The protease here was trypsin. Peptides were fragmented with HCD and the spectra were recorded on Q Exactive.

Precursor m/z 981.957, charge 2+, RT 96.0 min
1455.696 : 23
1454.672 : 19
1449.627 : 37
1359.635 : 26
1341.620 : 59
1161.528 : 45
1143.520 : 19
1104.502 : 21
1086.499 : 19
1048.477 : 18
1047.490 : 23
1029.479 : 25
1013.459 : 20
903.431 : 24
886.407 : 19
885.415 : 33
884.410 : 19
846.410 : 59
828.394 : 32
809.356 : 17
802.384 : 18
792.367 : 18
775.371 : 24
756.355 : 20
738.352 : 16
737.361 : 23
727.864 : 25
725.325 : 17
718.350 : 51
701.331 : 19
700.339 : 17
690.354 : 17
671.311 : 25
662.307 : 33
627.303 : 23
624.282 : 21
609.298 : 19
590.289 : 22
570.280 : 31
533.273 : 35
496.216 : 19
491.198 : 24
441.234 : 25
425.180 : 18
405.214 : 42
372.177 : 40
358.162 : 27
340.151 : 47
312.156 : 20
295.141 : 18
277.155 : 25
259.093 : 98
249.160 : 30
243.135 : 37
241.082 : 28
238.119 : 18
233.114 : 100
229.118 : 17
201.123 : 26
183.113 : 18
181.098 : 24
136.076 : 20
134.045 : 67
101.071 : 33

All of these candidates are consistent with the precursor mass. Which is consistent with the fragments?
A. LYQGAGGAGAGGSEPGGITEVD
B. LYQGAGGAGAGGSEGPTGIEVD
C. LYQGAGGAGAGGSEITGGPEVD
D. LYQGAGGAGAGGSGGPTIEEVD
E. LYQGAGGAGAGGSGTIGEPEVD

(D)

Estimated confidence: firm
Labelled peaks:
101.071,immonium Q
134.045,y(1)+
136.076,immonium Y
201.123,internal EV-CO
229.118,internal EV
233.114,y(2)+
241.082,internal EE-H2O
243.135,internal IE
249.160,a(2)+
259.093,internal EE
277.155,b(2)+
340.151,internal EEV-H2O
358.162,internal EEV
372.177,internal IEE
405.214,b(3)+
441.234,internal PTIE
491.198,y(4)+
533.273,b(5)+
570.280,internal PTIEE
590.289,b(6)+
690.354,a(8)+
700.339,b(8)-H2O+
701.331,b(8)-NH3+
718.350,b(8)+
775.371,b(9)+
802.384,y(7)+
828.394,b(10)-H2O+
846.410,b(10)+
885.415,b(11)-H2O+
886.407,b(11)-NH3+
903.431,b(11)+
1029.479,b(13)-H2O+
1047.490,b(13)+
1086.499,b(14)-H2O+
1104.502,b(14)+
1143.520,b(15)-H2O+
1161.528,b(15)+
1341.620,b(17)-H2O+
1359.635,b(17)+
1455.696,b(18)-NH3+